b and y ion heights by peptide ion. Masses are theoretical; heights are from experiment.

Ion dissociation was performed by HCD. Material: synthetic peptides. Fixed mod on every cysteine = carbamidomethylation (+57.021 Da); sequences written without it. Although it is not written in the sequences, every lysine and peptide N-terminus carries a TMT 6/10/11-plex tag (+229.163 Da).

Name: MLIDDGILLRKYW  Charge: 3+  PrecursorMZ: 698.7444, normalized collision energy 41
205.097 5 y1
361.211 76 b1
363.213 1 y3²⁺
368.160 4 y2
441.263 4 y4²⁺
474.295 56 b2
497.805 4 y5²⁺
554.347 6 y6²⁺
587.379 24 b3
610.889 2 y7²⁺
639.400 100 y8²⁺
685.407 4 b10²⁺
696.914 32 y9²⁺
702.406 40 b4
725.418 22 y3
754.427 5 y10²⁺
810.969 6 y11²⁺
817.433 38 b5
867.511 12 y12²⁺
874.454 41 b6
881.519 2 y4
987.538 14 b7
994.604 2 y5
1100.622 6 b8
1107.688 3 y6
1213.706 2 b9
1277.793 4 y8
1392.820 1 y9
1507.847 2 y10

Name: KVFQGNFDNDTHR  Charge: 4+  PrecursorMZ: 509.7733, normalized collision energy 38
156.593 5 y2²⁺
175.119 47 y1
207.116 8 y3²⁺
264.630 3 y4²⁺
294.218 15 b1²⁺
312.178 23 y2
321.651 3 y5²⁺
343.752 55 b2²⁺
379.165 2 y6²⁺
413.226 48 y3
417.286 97 b3²⁺
452.699 2 y7²⁺
481.315 69 b4²⁺
509.826 85 b5²⁺
528.253 20 y4
538.231 2 y9²⁺
566.848 100 b6²⁺
587.428 6 b1
640.382 5 b7²⁺
642.295 37 y5
697.895 14 b8²⁺
757.322 21 y6
833.565 3 b3
904.391 5 y7

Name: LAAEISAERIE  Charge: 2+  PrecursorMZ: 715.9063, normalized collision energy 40
148.060 9 y1
261.145 12 y2
343.254 85 b1
414.291 53 b2
417.246 43 y3
485.328 38 b3
546.288 6 y4
585.838 42 b9²⁺
614.371 100 b4
617.325 8 y5
642.380 5 b10²⁺
704.357 14 y6
727.455 35 b5
814.487 26 b6
817.441 26 y7
885.524 11 b7
946.484 7 y8
1014.567 15 b8
1017.521 16 y9
1088.558 30 y10

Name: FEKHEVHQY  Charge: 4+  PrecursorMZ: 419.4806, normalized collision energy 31
182.081 14 y1
310.140 2 y2
334.204 8 b4³⁺
377.218 16 b5³⁺
410.241 5 b6³⁺
432.273 67 b3²⁺
447.199 3 y3
455.927 9 b7³⁺
498.614 3 b8³⁺
500.803 35 b4²⁺
506.281 15 b2
546.267 1 y4
565.324 100 b5²⁺
614.858 68 b6²⁺
675.310 3 y5
683.388 6 b7²⁺